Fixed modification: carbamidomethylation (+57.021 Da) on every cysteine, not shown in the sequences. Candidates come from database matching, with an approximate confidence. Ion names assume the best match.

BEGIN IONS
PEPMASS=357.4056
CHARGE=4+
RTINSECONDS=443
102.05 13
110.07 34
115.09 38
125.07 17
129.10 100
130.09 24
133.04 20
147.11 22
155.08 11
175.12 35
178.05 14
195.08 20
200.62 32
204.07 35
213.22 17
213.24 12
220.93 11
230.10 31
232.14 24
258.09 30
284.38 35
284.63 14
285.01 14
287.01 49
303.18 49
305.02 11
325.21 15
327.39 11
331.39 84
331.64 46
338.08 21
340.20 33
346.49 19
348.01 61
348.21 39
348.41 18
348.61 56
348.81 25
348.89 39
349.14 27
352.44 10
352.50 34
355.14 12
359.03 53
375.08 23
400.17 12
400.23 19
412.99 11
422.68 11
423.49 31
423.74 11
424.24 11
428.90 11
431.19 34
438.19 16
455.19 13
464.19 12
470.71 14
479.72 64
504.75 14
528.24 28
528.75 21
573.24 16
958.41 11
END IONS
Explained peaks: y1 +K = 147.11, y4 +ECH = 573.24, y6^2+ +CK = 431.19, y7 +P = 958.41, y7^2+ = 479.72, y8^2+ +P = 528.24, y8^3+ = 352.50, y10^3+ +PC = 438.19, y1-18 = 129.10, y1-17 = 130.09, y6-17^2+ = 422.68, y7-18^2+ = 470.71, b2-17 = 195.08, immonium E = 102.05, immonium H = 110.07, immonium C(cam) = 133.04
Match: NPCPPCKECHK
Estimated probability: 99%
Mass error: -1.3 ppm | Termini: one end was not made by the enzyme | Order not shown by the fragments: P2-C3, C6-K7, E8-H10

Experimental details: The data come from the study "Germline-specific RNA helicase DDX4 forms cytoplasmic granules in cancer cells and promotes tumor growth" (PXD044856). Material from Homo sapiens was analysed. Recorded for this sample: treatment: control IgG immunoprecipitation; extract: immunoprecipitate. Protease for the digest: trypsin. Setup: LTQ Orbitrap Elite, HCD.